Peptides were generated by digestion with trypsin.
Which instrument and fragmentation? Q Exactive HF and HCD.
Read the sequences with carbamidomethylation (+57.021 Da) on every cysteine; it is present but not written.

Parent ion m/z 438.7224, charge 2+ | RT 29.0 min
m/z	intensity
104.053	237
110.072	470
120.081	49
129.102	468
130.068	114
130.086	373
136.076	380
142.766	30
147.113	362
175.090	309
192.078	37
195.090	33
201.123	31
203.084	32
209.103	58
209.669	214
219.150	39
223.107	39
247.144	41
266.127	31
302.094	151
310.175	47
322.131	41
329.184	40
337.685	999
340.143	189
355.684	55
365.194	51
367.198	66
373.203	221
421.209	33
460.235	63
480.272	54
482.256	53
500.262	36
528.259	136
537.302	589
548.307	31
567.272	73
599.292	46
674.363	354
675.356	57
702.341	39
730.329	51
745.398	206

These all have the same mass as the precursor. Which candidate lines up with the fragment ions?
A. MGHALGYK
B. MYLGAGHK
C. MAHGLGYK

C (MAHGLGYK). Matched b and y ions per candidate: 8 for A, 4 for B and 13 for C.

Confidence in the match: 0.99
Ions assigned: 104.053 imm(M), 110.072 imm(H), 129.102 y1-H2O, 130.086 y1-NH3, 136.076 imm(Y), 147.113 y1, 175.090 a2, 203.084 b2, 209.103 int. AH, 266.127 int. AHG, 310.175 y2, 322.131 b3-H2O, 337.685 y6^2, 340.143 b3, 365.194 int. HGLG, 367.198 y3, 373.203 y7^2, 480.272 y4, 537.302 y5, 567.272 b6, 674.363 y6, 702.341 a7, 730.329 b7, 745.398 y7